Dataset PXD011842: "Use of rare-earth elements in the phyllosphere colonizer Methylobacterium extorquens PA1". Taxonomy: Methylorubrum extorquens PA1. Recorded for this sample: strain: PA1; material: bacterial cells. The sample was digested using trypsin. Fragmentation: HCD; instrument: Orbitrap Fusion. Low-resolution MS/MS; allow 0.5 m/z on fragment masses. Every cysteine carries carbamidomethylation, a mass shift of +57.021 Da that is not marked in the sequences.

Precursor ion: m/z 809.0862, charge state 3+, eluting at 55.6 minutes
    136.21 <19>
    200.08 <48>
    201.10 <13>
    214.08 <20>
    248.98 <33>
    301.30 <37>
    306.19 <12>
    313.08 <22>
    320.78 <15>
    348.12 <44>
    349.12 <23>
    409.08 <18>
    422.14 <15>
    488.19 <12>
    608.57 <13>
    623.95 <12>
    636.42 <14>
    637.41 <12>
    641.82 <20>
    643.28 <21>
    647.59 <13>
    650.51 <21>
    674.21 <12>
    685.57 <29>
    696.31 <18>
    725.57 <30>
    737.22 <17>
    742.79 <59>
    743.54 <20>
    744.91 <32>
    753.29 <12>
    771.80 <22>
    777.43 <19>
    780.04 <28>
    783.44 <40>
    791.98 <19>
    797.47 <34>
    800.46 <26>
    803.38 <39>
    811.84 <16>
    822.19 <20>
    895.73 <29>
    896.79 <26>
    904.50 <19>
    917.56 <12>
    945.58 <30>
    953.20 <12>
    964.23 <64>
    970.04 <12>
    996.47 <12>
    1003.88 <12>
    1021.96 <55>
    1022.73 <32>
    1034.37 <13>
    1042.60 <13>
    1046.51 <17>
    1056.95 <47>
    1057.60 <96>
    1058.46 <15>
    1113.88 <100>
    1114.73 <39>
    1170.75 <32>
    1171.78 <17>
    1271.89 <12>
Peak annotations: y8 (917.56), y9 (1046.51), y11^2 (650.51), y13^2 (771.80), y14^2 (822.19), y16^2 (964.23), y16^3 (643.28), y17^2 (1021.96), y18^2 (1056.95), y19^2 (1113.88), y19^3 (742.79), b2 (200.08), b3 (313.08), b6 (636.42), b7 (783.44), b16^2 (904.50), y7-18 (800.46), y15^2 or b16-18^2 (895.73), precursor-18^3 (803.38)
Interpretation: AQLADHFTLERPEVVTEQVSR [99%]
Mods: none | Mass error: -1.2 ppm | Matched intensity: 41% | Backbone bonds with an ion: 11 of 20 | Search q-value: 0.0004 | Protein match: Dual-specificity RNA methyltransferase RlmN (rlmN, A9W383) | Location: 91-111 | Taxon: Methylorubrum extorquens | Observed mass: 2424.237 Da